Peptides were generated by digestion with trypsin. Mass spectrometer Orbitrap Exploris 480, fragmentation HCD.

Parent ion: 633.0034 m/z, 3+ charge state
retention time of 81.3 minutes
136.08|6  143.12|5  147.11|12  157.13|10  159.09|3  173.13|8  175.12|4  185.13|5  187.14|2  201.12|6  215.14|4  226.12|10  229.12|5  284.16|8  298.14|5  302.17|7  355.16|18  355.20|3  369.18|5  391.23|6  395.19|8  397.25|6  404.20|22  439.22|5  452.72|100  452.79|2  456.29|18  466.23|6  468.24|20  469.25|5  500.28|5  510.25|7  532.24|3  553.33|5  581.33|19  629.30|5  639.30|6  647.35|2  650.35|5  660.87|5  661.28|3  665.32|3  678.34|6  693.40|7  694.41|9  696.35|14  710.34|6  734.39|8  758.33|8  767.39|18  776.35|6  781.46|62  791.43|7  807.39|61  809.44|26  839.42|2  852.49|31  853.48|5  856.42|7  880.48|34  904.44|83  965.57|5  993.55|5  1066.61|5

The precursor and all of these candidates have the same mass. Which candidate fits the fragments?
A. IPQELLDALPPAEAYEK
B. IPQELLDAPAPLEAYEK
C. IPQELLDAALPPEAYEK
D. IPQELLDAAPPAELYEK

Option A. Matched ions (b and y): 15 for A, 9 for B, 9 for C and 7 for D.

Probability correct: 99%
Fragment matches: y1 (147.11), y3 (439.22), y4 (510.25), y5 (639.30), y6 (710.34), y7 (807.39), y7^2+ (404.20), y8 (904.44), y8^2+ (452.72), b4 (468.24), b5 (581.33), b6 (694.41), b7 (809.44), b8 (880.48), b9 (993.55), y7-H2O^2+ (395.19), b7-H2O (791.43), a5 (553.33), internal AL-CO (157.13), internal AL (185.13), internal PQ (226.12), internal LD (229.12), internal PAE (298.14), internal PQE (355.16), internal PAEA (369.18), internal PPAEA (466.23), internal PAEAY (532.24), internal PPAEAY (629.30), internal PAEAYE (661.28), internal PQELLD (696.35), imm Y (136.08)
Probable co-eluting peptide: SLTLAPLDPLAR [z=2] - y1 (175.12), b2 (201.12), b3 (302.17), y4 (456.29), y7 (781.46), y8 (852.49), y9 (965.57)